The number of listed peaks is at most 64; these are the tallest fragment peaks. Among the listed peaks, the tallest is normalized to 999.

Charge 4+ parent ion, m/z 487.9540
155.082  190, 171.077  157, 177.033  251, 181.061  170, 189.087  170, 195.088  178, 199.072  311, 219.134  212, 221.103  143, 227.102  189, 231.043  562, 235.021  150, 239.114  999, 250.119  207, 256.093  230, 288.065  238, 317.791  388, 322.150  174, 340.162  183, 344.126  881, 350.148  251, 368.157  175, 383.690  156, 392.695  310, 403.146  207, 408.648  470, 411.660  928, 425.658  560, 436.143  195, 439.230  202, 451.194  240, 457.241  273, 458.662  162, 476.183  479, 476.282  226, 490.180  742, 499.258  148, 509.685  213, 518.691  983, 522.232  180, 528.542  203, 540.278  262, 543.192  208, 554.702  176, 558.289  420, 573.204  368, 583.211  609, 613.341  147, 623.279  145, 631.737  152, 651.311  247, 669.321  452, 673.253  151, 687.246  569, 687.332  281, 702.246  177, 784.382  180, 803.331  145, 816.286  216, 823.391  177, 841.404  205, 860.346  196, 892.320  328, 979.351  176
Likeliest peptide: PEMHM[Oxidation]YSDTGHSQEQR
Est. probability: 25%
Other possibilities: PEM[Oxidation]HMYSDTGHSQEQR (15%)
Localization is not certain.
Fragment annotation (best match): 784.382 [y6]; 392.695 [y6++]; 841.404 [y7]; 227.102 [b2]; 403.146 [b6++]; 892.320 [b7]; 554.702 [b9++]; 583.211 [b10++]; 383.690 [y6-H2O++]; 823.391 [y7-H2O]

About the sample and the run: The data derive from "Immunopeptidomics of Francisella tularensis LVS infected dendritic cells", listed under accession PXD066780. The workflow contained no protease digestion step. The instrument in this experiment was Q Exactive.